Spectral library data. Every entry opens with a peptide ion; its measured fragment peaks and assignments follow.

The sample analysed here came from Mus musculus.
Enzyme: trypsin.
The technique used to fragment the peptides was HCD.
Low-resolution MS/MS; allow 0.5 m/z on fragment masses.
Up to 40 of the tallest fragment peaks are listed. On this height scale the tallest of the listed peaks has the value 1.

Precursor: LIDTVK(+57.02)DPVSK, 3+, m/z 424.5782
{"mz": 120.18, "int": 0.135}
{"mz": 129.17, "int": 0.266}
{"mz": 130.15, "int": 0.139}
{"mz": 131.12, "int": 0.260}
{"mz": 143.14, "int": 0.076}
{"mz": 147.15, "int": 0.237} "y1"
{"mz": 159.14, "int": 0.127}
{"mz": 186.17, "int": 0.087}
{"mz": 199.13, "int": 0.674} "a2"
{"mz": 200.15, "int": 0.078}
{"mz": 201.25, "int": 0.084}
{"mz": 216.09, "int": 0.096} "y2-H2O or y4++"
{"mz": 217.19, "int": 0.078}
{"mz": 227.16, "int": 0.110} "b2"
{"mz": 234.11, "int": 0.367} "y2"
{"mz": 312.13, "int": 0.082}
{"mz": 400.17, "int": 0.076}
{"mz": 406.13, "int": 0.127}
{"mz": 407.06, "int": 0.123}
{"mz": 415.33, "int": 0.262} "y7++"
{"mz": 416.14, "int": 0.117}
{"mz": 430.24, "int": 0.447} "y4"
{"mz": 431.19, "int": 0.106} "y4 isotope"
{"mz": 465.92, "int": 0.262} "y8++"
{"mz": 501.02, "int": 0.192}
{"mz": 508.02, "int": 0.238}
{"mz": 514.36, "int": 0.107}
{"mz": 523.51, "int": 1.000} "y9++"
{"mz": 543.33, "int": 0.108}
{"mz": 545.24, "int": 0.086} "y5"
{"mz": 557.27, "int": 0.078}
{"mz": 571.05, "int": 0.137}
{"mz": 579.76, "int": 0.305} "y10++"
{"mz": 580.45, "int": 0.222}
{"mz": 616.26, "int": 0.271}
{"mz": 617.20, "int": 0.075}
{"mz": 729.24, "int": 0.113}
{"mz": 730.32, "int": 0.247} "y6"
{"mz": 731.29, "int": 0.089} "y6 isotope"
{"mz": 735.29, "int": 0.087}
ID confidence: high, 90%